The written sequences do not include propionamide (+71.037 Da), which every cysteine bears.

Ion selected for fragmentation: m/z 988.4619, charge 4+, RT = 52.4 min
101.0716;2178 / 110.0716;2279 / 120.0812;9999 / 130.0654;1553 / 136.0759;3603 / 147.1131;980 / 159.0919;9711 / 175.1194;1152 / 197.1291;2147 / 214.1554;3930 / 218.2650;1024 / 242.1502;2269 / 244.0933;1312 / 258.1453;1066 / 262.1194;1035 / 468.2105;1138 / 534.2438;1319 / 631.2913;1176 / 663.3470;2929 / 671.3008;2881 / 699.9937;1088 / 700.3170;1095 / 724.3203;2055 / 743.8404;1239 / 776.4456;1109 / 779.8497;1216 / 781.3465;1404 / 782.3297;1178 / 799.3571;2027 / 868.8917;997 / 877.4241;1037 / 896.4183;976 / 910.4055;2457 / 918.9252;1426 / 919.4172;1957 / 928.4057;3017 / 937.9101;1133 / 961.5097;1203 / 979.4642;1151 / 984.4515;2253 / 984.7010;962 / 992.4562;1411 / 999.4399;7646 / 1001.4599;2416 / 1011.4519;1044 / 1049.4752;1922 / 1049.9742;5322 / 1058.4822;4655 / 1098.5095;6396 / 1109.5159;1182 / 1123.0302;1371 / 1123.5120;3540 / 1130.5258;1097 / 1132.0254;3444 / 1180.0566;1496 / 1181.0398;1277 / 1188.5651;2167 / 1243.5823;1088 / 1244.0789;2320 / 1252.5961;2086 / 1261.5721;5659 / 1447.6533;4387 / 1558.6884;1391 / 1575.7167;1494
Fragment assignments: y1 +K at 147.1131, y4 +EEE at 534.2438, y5 +H at 671.3008, y6 +Q at 799.3571, y7 +E at 928.4057, y8 +A at 999.4399, y9 +V at 1098.5095, y10 +Y at 1261.5721, y10^2 at 631.2913, y11 +W at 1447.6533, y11^2 at 724.3203, y12 +Q at 1575.7167, b2 +QI at 242.1502, b18^2 at 1001.4599, b19^2 +N at 1058.4822, b20^2 +F at 1132.0254, b21^2 +L at 1188.5651, b22^2 +Q at 1252.5961, y2-H2O at 258.1453, y6-H2O at 781.3465, y6-NH3 at 782.3297, y7-H2O at 910.4055, y12-NH3 at 1558.6884, y12-NH3^2 at 779.8497, b4-NH3 at 468.2105, b14-NH3^2 at 743.8404, b16-NH3^2 at 868.8917, b17-H2O^2 at 918.9252, b17-NH3^2 at 919.4172, b18-H2O^2 at 992.4562, b19-H2O^2 at 1049.4752, b19-NH3^2 at 1049.9742, b20-NH3^2 at 1123.5120, b21-NH3^2 at 1180.0566, b22-NH3^2 at 1244.0789, a1 at 101.0716, a2 at 214.1554, int. NE at 244.0933, int. FN at 262.1194, imm. H at 110.0716, imm. F at 120.0812, imm. Y at 136.0759, imm. W at 159.0919
Peptide matches:
#1 QINELAHAAMTAHDYSTFNFLQWYVAEQHEEEK: 90%
Modified residues: none
Chemical formula: C177H252N46O56S
Intensity explained: 81%
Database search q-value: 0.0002
Precursor neutral mass: 3949.818 Da

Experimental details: Digestion: trypsin. The mass spectrometer used for acquisition was Q Exactive.